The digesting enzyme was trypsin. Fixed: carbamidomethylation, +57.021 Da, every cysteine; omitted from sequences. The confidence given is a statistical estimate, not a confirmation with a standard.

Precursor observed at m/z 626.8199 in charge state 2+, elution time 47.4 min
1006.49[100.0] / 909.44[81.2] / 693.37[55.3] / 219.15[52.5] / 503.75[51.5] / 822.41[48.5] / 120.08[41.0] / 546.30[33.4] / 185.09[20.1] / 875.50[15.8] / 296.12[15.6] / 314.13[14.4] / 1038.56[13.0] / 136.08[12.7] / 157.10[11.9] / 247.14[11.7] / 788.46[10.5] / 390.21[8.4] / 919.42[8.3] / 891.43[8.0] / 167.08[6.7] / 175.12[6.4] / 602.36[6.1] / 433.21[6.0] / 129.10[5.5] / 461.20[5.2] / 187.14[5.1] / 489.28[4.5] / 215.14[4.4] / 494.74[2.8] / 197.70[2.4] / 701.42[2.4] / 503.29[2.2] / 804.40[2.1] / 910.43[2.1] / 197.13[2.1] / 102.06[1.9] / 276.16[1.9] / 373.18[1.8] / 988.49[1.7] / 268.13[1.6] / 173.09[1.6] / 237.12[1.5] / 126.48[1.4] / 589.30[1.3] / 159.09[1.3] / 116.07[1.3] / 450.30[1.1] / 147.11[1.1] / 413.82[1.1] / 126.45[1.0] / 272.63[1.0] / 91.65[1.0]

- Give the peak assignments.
    175.12 y(1)
  276.16 y(2)
  390.21 y(3)
  489.28 y(4)
  546.30 y(5)
  693.37 y(6)
  822.41 y(7)
  909.44 y(8)
  1006.49 y(9)
  503.75 y(9)(2+)
  247.14 b(2)
  373.18 y(3)-NH3
  804.40 y(7)-H2O
  891.43 y(8)-H2O
  988.49 y(9)-H2O
  494.74 y(9)-H2O(2+)
  219.15 a(2)
  129.10 int GV-CO
  157.10 int GV
  167.08 int PS-H2O
  185.09 int PS
  197.13 int VP
  296.12 int PSE-H2O
  314.13 int PSE
  433.21 int EFGV
  461.20 int PSEF
  102.06 imm(E)
  120.08 imm(F)

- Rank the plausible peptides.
  FVPSEFGVNTR (0.99)
Likely also present: LTYSSVVNTIR (2+), giving b(2) 215.14, y(4) 503.29, y(5) 602.36, y(6) 701.42, y(7) 788.46, y(8) 875.50, y(9) 1038.56